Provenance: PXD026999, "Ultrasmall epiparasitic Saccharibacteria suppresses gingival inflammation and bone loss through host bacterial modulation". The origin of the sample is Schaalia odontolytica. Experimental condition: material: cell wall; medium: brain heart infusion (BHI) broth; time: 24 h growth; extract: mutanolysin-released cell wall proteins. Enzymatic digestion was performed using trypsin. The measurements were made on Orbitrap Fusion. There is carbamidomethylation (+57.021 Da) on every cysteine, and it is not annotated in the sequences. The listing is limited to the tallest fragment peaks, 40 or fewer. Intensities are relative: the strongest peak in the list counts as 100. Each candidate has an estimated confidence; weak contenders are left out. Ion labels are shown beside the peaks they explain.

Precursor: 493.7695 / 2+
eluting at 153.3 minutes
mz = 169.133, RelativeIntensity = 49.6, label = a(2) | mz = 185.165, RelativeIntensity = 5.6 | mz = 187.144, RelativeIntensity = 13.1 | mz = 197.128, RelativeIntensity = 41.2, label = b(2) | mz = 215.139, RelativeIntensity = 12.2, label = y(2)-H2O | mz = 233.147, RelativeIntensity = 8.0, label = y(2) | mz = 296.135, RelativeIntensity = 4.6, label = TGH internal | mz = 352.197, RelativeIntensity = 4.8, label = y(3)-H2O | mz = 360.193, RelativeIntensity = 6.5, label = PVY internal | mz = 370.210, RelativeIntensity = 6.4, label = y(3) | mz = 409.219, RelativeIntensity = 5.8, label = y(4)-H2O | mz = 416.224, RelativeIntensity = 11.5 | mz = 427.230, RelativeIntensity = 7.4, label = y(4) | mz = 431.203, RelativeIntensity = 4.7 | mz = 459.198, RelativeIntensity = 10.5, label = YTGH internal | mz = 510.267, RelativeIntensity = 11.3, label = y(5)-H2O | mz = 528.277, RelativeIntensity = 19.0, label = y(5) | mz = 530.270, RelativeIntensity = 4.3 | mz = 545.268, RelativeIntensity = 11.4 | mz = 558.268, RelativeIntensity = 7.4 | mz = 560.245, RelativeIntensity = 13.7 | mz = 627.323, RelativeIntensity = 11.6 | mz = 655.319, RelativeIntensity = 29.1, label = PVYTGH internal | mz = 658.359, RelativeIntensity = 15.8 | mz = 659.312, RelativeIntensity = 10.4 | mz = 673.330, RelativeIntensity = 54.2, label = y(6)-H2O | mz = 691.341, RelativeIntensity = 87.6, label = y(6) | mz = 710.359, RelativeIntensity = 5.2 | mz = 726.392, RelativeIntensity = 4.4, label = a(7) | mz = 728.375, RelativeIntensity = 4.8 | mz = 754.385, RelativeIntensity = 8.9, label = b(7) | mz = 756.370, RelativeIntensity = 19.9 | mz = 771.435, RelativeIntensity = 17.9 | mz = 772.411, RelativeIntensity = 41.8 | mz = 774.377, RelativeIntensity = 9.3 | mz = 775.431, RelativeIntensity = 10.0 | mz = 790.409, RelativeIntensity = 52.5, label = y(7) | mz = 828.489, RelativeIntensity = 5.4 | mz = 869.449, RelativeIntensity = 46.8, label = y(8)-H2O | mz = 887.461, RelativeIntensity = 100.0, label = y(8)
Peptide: VPVYTGHTL 99%
Modifications: none; Elemental formula: C46H71N11O13; Mass error: +1.2 ppm; Intensity explained: 72%; Cleavages seen: 7 of 8; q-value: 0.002; Protein match: Aspartate-semialdehyde dehydrogenase (asd, A0A6N2RPV9); Location: 252-260; Taxon: Schaalia odontolytica; Cleavage: one end was not made by the enzyme; Order not fixed by the main ion series: T8-L9